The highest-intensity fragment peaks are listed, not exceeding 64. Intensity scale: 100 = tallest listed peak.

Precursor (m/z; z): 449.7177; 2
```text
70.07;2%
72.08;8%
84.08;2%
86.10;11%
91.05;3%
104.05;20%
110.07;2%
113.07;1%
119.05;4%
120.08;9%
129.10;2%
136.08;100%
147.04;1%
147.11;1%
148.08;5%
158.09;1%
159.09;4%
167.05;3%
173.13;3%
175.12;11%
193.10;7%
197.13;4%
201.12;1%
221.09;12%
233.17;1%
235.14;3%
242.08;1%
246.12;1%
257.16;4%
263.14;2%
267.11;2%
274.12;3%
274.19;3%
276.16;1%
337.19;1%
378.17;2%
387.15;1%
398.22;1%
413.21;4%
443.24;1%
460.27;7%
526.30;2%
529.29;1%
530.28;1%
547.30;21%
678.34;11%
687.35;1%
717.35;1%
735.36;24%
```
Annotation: y(1) +R 175.12 | y(2) +V 274.19 | y(3) +W 460.27 | y(4) +S 547.30 | y(5) +M 678.34 | y(6) +G 735.36 | b(2) +YG 221.09 | y(1)-17 158.09 | y(2)-17 257.16 | y(3)-17 443.24 | y(4)-18 529.29 | y(4)-17 530.28 | y(6)-18 717.35 | a(2) 193.10 | int SW-28 246.12 | int SW 274.12 | Imm-V 72.08 | Imm-M 104.05 | Imm-Y 136.08 | Imm-W 159.09
Best hit: YGMSWVR, 0.99
PTMs: none; Formula: C41H59N11O10S; Mass error: +4.6 ppm; Bonds covered: 6 of 6; Order taken from the database: none

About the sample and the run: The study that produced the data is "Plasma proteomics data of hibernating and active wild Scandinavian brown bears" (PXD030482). Source species: Ursus arctos arctos. Experimental condition: material: blood plasma (EDTA); extract: 50K MWCO filter permeate. Protein cleavage by trypsin. Instrument: Q Exactive HF; fragmentation: HCD.